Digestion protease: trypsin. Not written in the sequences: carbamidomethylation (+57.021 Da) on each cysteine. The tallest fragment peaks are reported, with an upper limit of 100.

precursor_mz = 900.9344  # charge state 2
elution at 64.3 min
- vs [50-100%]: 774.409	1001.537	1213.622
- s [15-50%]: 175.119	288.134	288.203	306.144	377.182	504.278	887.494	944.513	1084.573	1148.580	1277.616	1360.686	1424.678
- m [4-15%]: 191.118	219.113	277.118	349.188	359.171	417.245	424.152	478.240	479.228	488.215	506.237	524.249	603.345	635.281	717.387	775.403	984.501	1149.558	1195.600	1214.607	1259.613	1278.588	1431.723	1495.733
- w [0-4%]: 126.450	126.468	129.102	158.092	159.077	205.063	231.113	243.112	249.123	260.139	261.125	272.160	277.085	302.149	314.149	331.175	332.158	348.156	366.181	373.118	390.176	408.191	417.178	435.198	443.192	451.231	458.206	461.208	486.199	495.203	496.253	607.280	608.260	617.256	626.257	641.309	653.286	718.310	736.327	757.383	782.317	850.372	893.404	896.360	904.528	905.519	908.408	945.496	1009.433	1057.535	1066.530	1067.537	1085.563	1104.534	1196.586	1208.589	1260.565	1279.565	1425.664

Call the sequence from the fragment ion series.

At charge 2+, a precursor m/z of 900.9344 gives a neutral mass of 1799.854 Da.

Beginning at water plus a proton (19.018), read the y ions from the C-terminus:
y1 175.119: +156.101 = R
y2 288.203: +113.084 = L/I
y3 417.245: +129.042 = E
y4 504.278: +87.033 = S
y5 603.345: +99.067 = V
y6 717.387: +114.042 = N
y7 774.409: +57.022 = G
y8 887.494: +113.085 = L/I
y9 944.513: +57.019 = G
y10 1001.537: +57.024 = G
y11 1148.580: +147.043 = M(+15.99)
y12 1277.616: +129.036 = E
y13 1424.678: +147.062 = F
y14 1495.733: +71.055 = A
Whole peptide (MH+) minus the last y ion: 305.13 = a stretch of undetermined residues

Here is the b series, read from the N-terminus and starting from a proton (1.007):
b2 159.077: +158.070 = possibly A + S, or G + T (order not shown)
b3 306.144: +147.067 = F
b4 377.182: +71.038 = A
b5 524.249: +147.067 = F

These singly charged ions give only part of the sequence: <158.070>FAFEM[Oxidation]GGLGNVSELR. L = Leu or Ile.

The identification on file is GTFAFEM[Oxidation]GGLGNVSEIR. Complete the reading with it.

- GT: calculated 158.069, observed 158.070
Total: 1799.851 Da calculated, 1799.854 Da from the precursor.

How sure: firm, 99%
Interpreted peaks:
- y1-NH3, 158.09
- b2, 159.08
- y1, 175.12
- int FA-CO, 191.12
- int M[Oxidation]G, 205.06
- int FA, 219.11
- int TF-H2O, 231.11
- int TF, 249.12
- int EM[Oxidation], 277.09
- int FE, 277.12
- b3-H2O, 288.13
- y2, 288.20
- b3, 306.14
- int AFE, 348.16
- a4, 349.19
- b4-H2O, 359.17
- int FAF, 366.18
- b4, 377.18
- y3, 417.25
- int FEM[Oxidation], 424.15
- a5, 496.25
- y4, 504.28
- b5-H2O, 506.24
- b5, 524.25
- y5, 603.35
- b6-H2O, 635.28
- y6, 717.39
- b7-CH4SO, 736.33
- y7-NH3, 757.38
- y7, 774.41
- b7-H2O, 782.32
- b9-CH4SO, 850.37
- y8, 887.49
- b9-H2O, 896.36
- y9, 944.51
- y10-NH3, 984.50
- y10, 1001.54
- y11-CH4SO, 1084.57
- y11, 1148.58
- y12-CH4SO, 1213.62
- y12-H2O, 1259.61
- y12, 1277.62
- b13-H2O, 1279.57
- y13-CH4SO, 1360.69
- y13, 1424.68
- y14-CH4SO, 1431.72
- y14, 1495.73